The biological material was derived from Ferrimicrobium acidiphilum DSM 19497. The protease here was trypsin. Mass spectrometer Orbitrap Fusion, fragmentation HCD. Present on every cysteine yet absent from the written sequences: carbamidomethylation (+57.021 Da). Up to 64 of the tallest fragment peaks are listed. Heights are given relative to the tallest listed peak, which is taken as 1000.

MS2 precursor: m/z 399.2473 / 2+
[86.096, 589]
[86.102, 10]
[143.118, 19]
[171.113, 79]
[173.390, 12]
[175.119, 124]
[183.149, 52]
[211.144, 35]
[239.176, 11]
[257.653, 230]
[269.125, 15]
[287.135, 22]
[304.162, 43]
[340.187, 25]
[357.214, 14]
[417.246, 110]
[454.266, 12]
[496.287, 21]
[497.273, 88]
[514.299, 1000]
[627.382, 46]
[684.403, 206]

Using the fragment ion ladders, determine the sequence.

The neutral mass is 796.480 Da for the 2+ precursor at m/z 399.2473.

y series, C-terminal end first, starting from the mass of water plus a proton (19.018):
y1 175.119: +156.101 = R
y2 304.162: +129.043 = E
y3 417.246: +113.084 = L/I
y4 514.299: +97.053 = P
y5 627.382: +113.083 = L/I
y6 684.403: +57.021 = G
From the last y ion up to MH+: 113.08 = L/I

The peptide that matches is LGIPLER, with a calculated mass of 796.481 Da. The masses do not tell L from I, so that choice is not read from the ladders.

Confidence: 0.99
Peak assignments:
86.096	imm. L/I
143.118	a2
171.113	b2
175.119	y1
183.149	internal-IP-CO
211.144	internal-IP
257.653	y4++
287.135	y2-NH3
304.162	y2
340.187	internal-PLE
417.246	y3
496.287	y4-H2O
497.273	y4-NH3
514.299	y4
627.382	y5
684.403	y6